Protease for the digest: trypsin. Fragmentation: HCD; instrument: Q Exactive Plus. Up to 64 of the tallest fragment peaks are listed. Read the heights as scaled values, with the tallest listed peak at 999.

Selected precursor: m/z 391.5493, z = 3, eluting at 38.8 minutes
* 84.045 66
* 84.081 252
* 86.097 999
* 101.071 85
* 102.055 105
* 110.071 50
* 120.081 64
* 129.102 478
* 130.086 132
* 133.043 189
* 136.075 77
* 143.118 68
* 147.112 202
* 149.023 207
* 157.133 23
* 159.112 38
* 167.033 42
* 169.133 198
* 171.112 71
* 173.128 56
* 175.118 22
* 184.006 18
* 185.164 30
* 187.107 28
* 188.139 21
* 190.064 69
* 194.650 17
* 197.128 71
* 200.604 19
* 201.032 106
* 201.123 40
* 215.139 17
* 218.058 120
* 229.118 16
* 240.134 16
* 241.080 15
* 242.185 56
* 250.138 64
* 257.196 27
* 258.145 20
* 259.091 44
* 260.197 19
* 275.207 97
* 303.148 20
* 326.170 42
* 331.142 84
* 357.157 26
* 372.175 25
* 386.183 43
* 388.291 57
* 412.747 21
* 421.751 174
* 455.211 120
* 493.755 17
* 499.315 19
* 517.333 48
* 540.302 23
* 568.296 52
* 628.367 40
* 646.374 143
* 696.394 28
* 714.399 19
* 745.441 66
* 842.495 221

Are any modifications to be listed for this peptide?
Yes, the peptide carries carbamidomethylation on C3.

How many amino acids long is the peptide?
10 residues.

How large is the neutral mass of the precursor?
Neutral mass = 3 × (m/z − 1.00728) = 1171.626 Da.

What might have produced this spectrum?
* LGC(cam)PVEEIKK, 99%

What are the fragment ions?
147.112 (y1), 275.207 (y2), 388.291 (y3), 194.650 (y3²⁺), 517.333 (y4), 646.374 (y5), 745.441 (y6), 842.495 (y7), 421.751 (y7²⁺), 171.112 (b2), 331.142 (b3), 129.102 (y1-H2O), 130.086 (y1-NH3), 257.196 (y2-H2O), 628.367 (y5-H2O), 412.747 (y7-H2O²⁺), 143.118 (a2), 303.148 (a3), 169.133 (internal PV-CO), 190.064 (internal GC(cam)-CO), 197.128 (internal PV), 201.123 (internal VE-CO), 218.058 (internal GC(cam)), 229.118 (internal VE), 241.080 (internal EE-H2O), 242.185 (internal IK), 259.091 (internal EE), 326.170 (internal PVE), 357.157 (internal C(cam)PV), 372.175 (internal EEI), 455.211 (internal PVEE), 568.296 (internal PVEEI), 696.394 (internal PVEEIK), 84.045 (Imm-E-H2O), 84.081 (Imm-K-NH3), 86.097 (Imm-L/I), 102.055 (Imm-E), 133.043 (Imm-C(cam))

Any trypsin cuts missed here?
1 in total, after K9.

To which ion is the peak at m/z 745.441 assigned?
m/z 745.441 is due to y6, that is, the last 6 residues (VEEIKK), charge 1+.

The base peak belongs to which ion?
m/z 86.097 is Imm-L/I: the immonium ion of leucine or isoleucine.

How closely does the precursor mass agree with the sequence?
Calculated m/z: 391.5496; error: -0.9 ppm.